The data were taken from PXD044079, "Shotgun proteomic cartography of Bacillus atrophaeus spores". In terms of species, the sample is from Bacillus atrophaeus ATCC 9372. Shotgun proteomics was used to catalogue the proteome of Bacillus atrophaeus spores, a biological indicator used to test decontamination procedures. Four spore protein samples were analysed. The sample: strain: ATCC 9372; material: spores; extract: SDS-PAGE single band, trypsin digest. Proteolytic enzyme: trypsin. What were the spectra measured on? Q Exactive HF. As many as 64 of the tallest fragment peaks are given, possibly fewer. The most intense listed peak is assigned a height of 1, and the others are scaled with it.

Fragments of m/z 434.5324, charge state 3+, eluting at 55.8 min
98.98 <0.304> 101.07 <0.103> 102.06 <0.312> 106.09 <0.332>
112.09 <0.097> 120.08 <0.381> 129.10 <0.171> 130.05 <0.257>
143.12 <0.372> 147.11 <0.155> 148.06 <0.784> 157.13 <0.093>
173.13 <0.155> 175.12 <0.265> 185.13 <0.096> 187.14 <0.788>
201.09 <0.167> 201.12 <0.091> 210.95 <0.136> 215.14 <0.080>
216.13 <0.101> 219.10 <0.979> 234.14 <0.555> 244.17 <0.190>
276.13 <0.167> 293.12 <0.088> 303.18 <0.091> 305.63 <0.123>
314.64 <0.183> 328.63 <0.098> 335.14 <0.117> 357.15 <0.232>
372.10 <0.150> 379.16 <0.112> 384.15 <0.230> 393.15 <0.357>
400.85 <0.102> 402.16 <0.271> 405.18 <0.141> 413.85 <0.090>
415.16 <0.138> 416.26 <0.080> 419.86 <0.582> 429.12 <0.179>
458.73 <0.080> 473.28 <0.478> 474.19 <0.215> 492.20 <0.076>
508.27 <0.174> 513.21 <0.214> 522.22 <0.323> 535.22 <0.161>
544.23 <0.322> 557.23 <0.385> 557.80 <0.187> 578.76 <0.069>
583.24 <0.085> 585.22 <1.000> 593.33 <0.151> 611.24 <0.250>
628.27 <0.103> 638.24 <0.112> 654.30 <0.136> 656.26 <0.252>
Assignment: TIAMASTDGIQR, carrying a calcium ion in place of two protons (+37.947 Da) at an undetermined site, 0.40
Ion assignments: {"101.07": "Imm-Q", "112.09": "Imm-R-NH3", "175.12": "y1", "187.14": "a2", "215.14": "b2", "303.18": "y2", "400.85": "y11(3+)", "416.26": "y3", "473.28": "y4", "535.22": "y10-H2O(2+)", "544.23": "y10(2+)"}